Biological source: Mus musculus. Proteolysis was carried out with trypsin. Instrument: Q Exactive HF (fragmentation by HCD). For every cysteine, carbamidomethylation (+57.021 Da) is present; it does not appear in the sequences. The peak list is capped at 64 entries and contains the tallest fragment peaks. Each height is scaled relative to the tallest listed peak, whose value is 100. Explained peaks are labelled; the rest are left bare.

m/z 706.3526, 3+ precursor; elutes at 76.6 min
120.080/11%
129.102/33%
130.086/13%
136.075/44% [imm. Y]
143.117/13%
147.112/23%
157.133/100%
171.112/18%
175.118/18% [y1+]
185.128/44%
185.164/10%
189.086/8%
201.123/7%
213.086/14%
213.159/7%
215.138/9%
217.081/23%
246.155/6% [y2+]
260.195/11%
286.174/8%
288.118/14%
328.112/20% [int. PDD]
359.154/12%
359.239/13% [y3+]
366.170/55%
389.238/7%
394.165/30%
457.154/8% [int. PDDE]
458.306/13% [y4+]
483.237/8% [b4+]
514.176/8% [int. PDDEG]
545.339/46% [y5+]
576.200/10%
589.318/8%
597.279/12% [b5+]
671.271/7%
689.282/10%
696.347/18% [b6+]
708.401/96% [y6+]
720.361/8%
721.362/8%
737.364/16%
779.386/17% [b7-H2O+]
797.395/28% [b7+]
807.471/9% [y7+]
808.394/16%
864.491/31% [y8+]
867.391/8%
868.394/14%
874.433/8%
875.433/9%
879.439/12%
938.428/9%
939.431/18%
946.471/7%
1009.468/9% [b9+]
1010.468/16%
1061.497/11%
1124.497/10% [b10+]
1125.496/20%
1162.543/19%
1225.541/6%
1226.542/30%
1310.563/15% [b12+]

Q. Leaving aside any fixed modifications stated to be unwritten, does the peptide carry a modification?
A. No, none.

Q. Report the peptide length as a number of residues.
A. It has 19 residues.

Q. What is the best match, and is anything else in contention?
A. MTIHNVTPDDEGVYSVIAR (confidence 0.90)

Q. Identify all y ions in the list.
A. y1, y2, y3, y4, y5, y6, y7 and y8.